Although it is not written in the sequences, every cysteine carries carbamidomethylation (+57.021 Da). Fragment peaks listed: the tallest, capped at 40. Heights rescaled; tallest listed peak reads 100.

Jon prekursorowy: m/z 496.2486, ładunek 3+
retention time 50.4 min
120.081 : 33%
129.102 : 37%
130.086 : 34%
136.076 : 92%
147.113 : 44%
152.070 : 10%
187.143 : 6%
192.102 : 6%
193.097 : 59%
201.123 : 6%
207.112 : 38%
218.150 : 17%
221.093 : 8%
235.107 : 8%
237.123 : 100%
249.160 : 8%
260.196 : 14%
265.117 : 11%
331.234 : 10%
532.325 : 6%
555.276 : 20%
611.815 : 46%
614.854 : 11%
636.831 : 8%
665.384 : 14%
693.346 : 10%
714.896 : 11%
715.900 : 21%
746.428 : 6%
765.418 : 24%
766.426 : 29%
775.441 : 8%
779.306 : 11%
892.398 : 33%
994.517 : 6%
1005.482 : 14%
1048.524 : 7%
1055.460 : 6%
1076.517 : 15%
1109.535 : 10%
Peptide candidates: {"TYLDMNRFDLAK": "99%"}
Chemical formula: C66H103N17O20S; Precursor error: -3.1 ppm
Assigned peaks:
mz,ion
147.113,y1
218.150,y2
331.234,y3
994.517,y8
1109.535,y9
555.276,y9²⁺
611.815,y10²⁺
693.346,y11²⁺
265.117,b2
129.102,y1-H2O
130.086,y1-NH3
201.123,y2-NH3
237.123,a2
120.081,Imm-F
136.076,Imm-Y

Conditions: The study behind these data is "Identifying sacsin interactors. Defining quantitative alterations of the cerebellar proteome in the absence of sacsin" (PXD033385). Species listed for the study: Homo sapiens and Mus musculus. Recorded for this sample: strain: C57BL/6; material: cerebellum; genotype: wild type; extract: whole tissue lysate (8 M urea); method: Orbitrap Exploris 480. Protein digestion was performed with trypsin. Note that fragmentation was by HCD.